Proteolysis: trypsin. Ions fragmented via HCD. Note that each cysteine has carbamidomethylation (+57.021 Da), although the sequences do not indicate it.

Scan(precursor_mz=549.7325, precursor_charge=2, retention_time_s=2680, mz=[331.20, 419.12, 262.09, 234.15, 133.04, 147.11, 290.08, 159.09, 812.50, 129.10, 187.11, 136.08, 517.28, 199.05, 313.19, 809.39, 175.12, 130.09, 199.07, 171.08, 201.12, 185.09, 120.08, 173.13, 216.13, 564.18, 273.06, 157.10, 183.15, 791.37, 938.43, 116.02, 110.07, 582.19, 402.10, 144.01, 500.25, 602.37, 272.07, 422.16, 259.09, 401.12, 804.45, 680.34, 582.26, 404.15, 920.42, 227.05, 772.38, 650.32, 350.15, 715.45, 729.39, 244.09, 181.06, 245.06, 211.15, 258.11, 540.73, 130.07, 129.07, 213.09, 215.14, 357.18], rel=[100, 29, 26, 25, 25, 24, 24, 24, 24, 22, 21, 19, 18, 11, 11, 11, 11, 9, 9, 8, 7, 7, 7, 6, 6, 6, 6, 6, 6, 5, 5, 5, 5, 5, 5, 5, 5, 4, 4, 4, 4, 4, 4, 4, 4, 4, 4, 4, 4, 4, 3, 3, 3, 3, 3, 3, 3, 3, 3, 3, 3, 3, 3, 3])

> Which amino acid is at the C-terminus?
Lysine (K)

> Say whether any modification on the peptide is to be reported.
No, there is none to report.

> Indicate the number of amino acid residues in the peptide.
8 residues in total.

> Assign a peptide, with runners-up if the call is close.
CEEYWPSK 99%

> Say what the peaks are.
129.10 (y1-H2O), 130.09 (y1-NH3), 133.04 (a1), 136.08 (immonium Y), 147.11 (y1), 157.10 (int PS-CO), 159.09 (immonium W), 185.09 (int PS), 216.13 (y2-H2O), 234.15 (y2), 259.09 (int EE), 262.09 (a2), 272.07 (b2-H2O), 290.08 (b2), 313.19 (y3-H2O), 331.20 (y3), 350.15 (int YW), 401.12 (b3-H2O), 404.15 (int EEY-H2O), 419.12 (b3), 422.16 (int EEY), 500.25 (y4-NH3), 517.28 (y4), 540.73 (precursor-H2O++), 564.18 (b4-H2O), 582.19 (b4), 680.34 (y5), 791.37 (y6-H2O), 809.39 (y6), 920.42 (y7-H2O), 938.43 (y7)

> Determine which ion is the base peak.
The annotation at m/z 331.20 is y3, which stands for the last 3 residues (PSK), charge 1+.

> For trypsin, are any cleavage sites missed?
Missed sites: 0.

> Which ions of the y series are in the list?
y1, y2, y3, y4, y5, y6 and y7.

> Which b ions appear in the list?
b2, b3 and b4.